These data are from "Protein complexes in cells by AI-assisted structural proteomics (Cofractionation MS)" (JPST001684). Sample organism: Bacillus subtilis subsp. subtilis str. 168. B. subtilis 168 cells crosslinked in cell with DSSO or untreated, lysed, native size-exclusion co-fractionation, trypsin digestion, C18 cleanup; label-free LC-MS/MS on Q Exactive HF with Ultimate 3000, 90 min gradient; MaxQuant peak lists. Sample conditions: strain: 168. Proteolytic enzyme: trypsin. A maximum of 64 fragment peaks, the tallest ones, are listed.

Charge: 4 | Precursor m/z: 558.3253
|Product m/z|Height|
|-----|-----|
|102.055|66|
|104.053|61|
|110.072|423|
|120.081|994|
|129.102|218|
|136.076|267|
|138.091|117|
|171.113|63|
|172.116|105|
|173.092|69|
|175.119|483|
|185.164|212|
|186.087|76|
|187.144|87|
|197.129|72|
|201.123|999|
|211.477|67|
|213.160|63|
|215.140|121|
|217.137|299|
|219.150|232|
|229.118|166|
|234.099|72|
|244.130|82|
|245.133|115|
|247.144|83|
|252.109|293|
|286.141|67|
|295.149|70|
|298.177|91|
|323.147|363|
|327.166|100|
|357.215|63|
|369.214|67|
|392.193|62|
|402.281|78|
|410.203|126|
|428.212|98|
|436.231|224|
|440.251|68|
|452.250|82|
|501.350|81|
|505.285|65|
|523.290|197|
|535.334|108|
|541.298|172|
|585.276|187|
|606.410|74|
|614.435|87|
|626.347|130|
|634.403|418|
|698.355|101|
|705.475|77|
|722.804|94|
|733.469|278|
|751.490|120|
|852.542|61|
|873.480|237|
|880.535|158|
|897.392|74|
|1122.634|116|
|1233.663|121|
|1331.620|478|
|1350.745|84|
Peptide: IPRPAVVFVENGEAHLVVKR
Conf.: secure
PTMs: none | Chemical formula: C102H168N30O26 | Error: -1.1 ppm | Cleavages seen: 11 of 19 | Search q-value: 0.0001 | Organism: Bacillus subtilis | Precursor neutral mass: 2229.272 Da | Order not fixed by the main ion series: I1-A5, N11-A14, V18-K19
Fragment assignments:
102.055  imm E
110.072  imm H
120.081  imm F
175.119  y1
402.281  y3
501.350  y4
535.334  b5
606.410  a6
614.435  y5
626.347  y11 2+
634.403  b6
705.475  a7
733.469  b7
751.490  y6
852.542  a8
880.535  b8
1122.634  y10
1233.663  y11-H2O
1350.745  y12